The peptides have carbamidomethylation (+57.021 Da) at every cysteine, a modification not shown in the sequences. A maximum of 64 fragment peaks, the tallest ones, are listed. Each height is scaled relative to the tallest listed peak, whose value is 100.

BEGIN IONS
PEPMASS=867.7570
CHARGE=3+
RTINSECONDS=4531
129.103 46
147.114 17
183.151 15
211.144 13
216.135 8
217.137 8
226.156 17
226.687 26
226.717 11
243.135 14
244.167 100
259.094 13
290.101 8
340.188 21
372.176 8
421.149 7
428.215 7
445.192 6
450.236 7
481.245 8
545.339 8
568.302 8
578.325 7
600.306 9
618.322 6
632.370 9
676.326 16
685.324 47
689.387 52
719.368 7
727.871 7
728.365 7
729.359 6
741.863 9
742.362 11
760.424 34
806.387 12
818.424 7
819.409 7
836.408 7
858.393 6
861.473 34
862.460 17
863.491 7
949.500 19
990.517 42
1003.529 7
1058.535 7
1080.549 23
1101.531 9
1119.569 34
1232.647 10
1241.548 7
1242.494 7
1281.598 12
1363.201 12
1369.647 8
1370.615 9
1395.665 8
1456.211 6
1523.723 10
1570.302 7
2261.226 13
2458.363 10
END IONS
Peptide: KSFSKEELMSSDLEETAGSTSIPK (prob. 99%)
PTMs: none; Formula: C110H181N27O43S; Monoisotopic mass: 2600.2527 Da; Bond coverage: 16 of 23; From protein: Nucleolar protein 56 (NOP56, O00567); Precursor neutral mass: 2600.249 Da
Ions assigned:
129.103	y1-H2O
147.114	y1
183.151	internal-IP-CO
211.144	internal-IP
216.135	b2
226.156	y2-H2O
243.135	internal-EL
244.167	y2
259.094	internal-EE
290.101	internal-SSD
372.176	internal-EEL
445.192	internal-SDLE
450.236	b4
545.339	y5
578.325	b5
632.370	y6
676.326	b12-H2O++
685.324	b12++
689.387	y7
741.863	b13++
742.362	b13++ isotope
760.424	y8
806.387	b14++
836.408	b7
861.473	y9
949.500	b8
990.517	y10
1080.549	b9
1119.569	y11
1232.647	y12
1369.647	b12

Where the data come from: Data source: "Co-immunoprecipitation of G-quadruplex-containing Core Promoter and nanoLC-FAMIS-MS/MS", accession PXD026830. The sample derives from Homo sapiens. Sample details: strain: HEK293T; material: nuclear extract; extract: pull-down with biotinylated G4-containing core promoter DNA; treatment: vehicle (DMSO). Protease for the digest: trypsin. Measured on Orbitrap Exploris 480 (HCD).